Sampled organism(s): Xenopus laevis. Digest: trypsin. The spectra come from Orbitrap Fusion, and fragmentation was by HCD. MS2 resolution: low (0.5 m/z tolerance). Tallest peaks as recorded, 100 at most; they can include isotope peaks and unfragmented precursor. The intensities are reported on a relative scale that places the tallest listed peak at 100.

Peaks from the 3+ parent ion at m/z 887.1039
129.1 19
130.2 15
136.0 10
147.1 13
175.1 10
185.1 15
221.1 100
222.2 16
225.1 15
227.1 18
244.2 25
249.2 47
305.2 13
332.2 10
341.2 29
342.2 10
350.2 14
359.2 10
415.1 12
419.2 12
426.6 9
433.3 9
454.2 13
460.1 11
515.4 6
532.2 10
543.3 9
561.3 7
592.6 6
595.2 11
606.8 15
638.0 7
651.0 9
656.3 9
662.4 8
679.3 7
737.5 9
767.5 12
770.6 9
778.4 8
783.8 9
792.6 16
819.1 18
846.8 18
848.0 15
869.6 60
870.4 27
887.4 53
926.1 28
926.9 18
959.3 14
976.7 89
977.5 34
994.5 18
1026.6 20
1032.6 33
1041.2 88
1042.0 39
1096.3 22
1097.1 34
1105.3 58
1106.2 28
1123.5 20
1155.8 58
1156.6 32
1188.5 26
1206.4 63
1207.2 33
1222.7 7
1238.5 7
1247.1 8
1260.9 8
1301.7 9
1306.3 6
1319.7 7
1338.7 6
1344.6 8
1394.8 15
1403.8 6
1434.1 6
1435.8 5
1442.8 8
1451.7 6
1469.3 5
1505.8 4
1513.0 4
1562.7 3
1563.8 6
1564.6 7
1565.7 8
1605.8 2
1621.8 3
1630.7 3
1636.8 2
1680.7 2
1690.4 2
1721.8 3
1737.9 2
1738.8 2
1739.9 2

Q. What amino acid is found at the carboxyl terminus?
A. Lysine, K.

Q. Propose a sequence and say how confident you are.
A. TFTTQETITNAETAREWFLNSAK
Reliability: 99%

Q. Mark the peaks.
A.
221.1: a2
976.7: y17^2
1041.2: y18^2
1206.4: y21^2
869.6: y15^2
1105.3: y19^2
1155.8: y20^2
249.2: b2
977.5: y8-NH3
926.1: y16^2
1096.3: y19-H2O^2
129.1: y1-H2O
819.1: y14^2
994.5: y8
350.2: b3
147.1: y1
305.2: y3
419.2: y4
532.2: y5
332.2: b3-H2O
433.3: b4-H2O or y7^2
1319.7: b12-H2O
679.3: y6
561.3: b5-H2O
1451.7: y12
1505.8: y13-NH3
1737.9: y15
1636.8: y14
1738.8: y15 iso1

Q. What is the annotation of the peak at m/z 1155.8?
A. Ion: y20^2. m/z: 1155.8. Corresponds to the last 20 residues (TQETITNAETAREWFLNSAK), charge 2+.

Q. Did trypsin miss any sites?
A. n = 1; after R15.